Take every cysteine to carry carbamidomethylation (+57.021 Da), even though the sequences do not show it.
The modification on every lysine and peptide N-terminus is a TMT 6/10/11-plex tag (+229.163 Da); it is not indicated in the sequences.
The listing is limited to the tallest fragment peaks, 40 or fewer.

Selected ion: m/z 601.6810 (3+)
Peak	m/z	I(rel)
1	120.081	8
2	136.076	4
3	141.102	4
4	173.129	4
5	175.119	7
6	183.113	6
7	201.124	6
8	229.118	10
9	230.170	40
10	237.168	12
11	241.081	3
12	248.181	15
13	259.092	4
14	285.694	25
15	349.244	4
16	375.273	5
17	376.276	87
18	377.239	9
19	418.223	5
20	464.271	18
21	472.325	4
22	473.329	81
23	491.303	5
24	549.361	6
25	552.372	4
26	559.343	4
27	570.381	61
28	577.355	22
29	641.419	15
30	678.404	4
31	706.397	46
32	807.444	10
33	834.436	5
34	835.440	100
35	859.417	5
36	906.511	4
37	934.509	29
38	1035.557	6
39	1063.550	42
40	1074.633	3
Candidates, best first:
#1 FSIEEVEVAPPK | 0.99
PTMs: only the fixed ones
Chemical formula: C78[13C]8H137N15[15N]2O24
Intensity explained: 92%
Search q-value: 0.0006
Termini: one end was not made by the enzyme
Stretches of unproven order: none
Peak assignments: imm F 120.081; int. SI-CO 173.129; int. SI-H2O 183.113; int. SI 201.124; int. EV 229.118; intact tag 230.170; y(2)^2 237.168; int. EE-H2O 241.081; int. EE 259.092; y(3)^2 285.694; a(1) 349.244; y(1) 376.276; b(1) 377.239; b(2) 464.271; y(2) 473.329; a(3) 549.361; y(3)-H2O 552.372; b(3)-H2O 559.343; y(3) 570.381; b(3) 577.355; y(4) 641.419; a(4) 678.404; b(4) 706.397; a(5) 807.444; b(5) 835.440; a(6) 906.511; b(6) 934.509; a(7) 1035.557; b(7) 1063.550

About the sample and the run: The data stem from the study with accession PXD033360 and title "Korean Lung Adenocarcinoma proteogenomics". organism=Homo sapiens. Digest: trypsin. Fragmentation: HCD; instrument: Q Exactive.